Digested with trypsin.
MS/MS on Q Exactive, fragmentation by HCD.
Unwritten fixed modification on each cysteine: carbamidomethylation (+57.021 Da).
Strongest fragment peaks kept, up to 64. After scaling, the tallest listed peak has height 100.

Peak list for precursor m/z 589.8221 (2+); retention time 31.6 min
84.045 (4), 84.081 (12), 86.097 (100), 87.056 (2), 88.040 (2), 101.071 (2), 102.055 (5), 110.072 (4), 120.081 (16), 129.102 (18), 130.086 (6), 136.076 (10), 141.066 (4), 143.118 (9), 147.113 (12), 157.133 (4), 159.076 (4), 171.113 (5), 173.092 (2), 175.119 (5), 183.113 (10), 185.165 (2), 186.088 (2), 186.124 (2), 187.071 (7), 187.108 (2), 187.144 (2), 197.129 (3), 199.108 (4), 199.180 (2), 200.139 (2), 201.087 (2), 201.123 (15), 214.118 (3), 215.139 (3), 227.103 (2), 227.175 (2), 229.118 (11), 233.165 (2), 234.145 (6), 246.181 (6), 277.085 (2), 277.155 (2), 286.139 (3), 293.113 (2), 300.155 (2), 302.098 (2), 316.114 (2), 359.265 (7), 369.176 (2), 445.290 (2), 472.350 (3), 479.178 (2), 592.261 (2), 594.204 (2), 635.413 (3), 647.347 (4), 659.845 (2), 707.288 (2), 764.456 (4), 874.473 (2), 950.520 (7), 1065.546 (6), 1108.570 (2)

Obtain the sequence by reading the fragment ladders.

Converting the precursor at m/z 589.8221 (2+) to neutral mass gives 1177.630 Da.

y-ion series, C-terminus onward, starting at 19.018 (water plus a proton):
y1 147.113: +128.095 = K
y2 246.181: +99.068 = V
y3 359.265: +113.084 = L/I
y4 472.350: +113.085 = L/I
y5 635.413: +163.063 = Y
y6 764.456: +129.043 = E
y? 950.520: +186.064 = a gap that fits W, or A + D, or E + G (order open)
y? 1065.546: +115.026 = D
From the final y ion to the full peptide (MH+): 113.09 = L/I

Reading the b ions from the N-terminus, with a proton (1.007) as the start:
b2 229.118: +228.111 = a gap that fits D + L/I, or E + V, or M + P (order open)
b3 286.139: +57.021 = G
b? 707.288: +421.149 = a gap, not read here

The complement of y 764.456 lies 129.05 from b 286.139: E

We match the spectrum to LDGEEYIIVK, calculated mass 1177.623 Da. These steps cannot tell L from I.

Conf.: 99%
Marked peaks:
m/z 84.045: E-H2O immonium
m/z 84.081: K-NH3 immonium
m/z 86.097: L/I immonium
m/z 88.040: D immonium
m/z 102.055: E immonium
m/z 129.102: y1-H2O
m/z 130.086: y1-NH3
m/z 136.076: Y immonium
m/z 147.113: y1
m/z 159.076: internal-GE-CO
m/z 187.071: internal-GE
m/z 199.180: internal-II-CO
m/z 201.123: a2
m/z 227.175: internal-II
m/z 229.118: b2
m/z 246.181: y2
m/z 277.155: internal-YI
m/z 286.139: b3
m/z 293.113: internal-EY
m/z 302.098: internal-DGE
m/z 316.114: internal-GEE
m/z 359.265: y3
m/z 472.350: y4
m/z 479.178: internal-GEEY
m/z 635.413: y5
m/z 707.288: b6
m/z 764.456: y6
m/z 950.520: y8
m/z 1065.546: y9